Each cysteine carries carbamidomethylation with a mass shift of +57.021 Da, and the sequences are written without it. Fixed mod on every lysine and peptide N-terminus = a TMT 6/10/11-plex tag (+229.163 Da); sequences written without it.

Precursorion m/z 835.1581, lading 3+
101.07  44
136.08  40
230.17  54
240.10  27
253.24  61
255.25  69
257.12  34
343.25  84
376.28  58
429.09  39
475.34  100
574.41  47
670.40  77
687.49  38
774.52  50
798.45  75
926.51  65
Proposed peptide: IPTEQQQLLSAYQSLVVK [0.99]
Modified residues: only the fixed ones; Cleavages seen: 9 of 17; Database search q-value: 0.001; Protein: E3 UFM1-protein ligase 1 (A0A3Q2CWR1); Species: Cyprinodon variegatus; Observed mass: 2502.452 Da; Residues whose order the peaks leave open: P2-E4, Q7-Q13
Ions assigned: y(2) (475.34); b(1) (343.25); b(4) (670.40); b(5) (798.45); b(6) (926.51); y(1) (376.28); whole tag (230.17); y(5) (774.52); y(3) (574.41); immonium Q (101.07); immonium Y (136.08); y(4) (687.49); QQ internal (257.12)

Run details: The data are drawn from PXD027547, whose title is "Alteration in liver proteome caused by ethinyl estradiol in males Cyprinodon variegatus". Sample: Cyprinodon variegatus. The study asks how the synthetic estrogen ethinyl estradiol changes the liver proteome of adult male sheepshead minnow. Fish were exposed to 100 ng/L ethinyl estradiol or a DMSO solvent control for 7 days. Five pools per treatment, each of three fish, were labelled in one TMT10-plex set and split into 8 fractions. Experimental condition: run type: fraction series; material: liver; sex: male; TMT mix: 5 ethinyl estradiol 100 ng/L pools and 5 solvent control (DMSO) pools; time: 7 days exposure. Digestion enzyme: trypsin. The experiment used LTQ Orbitrap Elite as its mass spectrometer.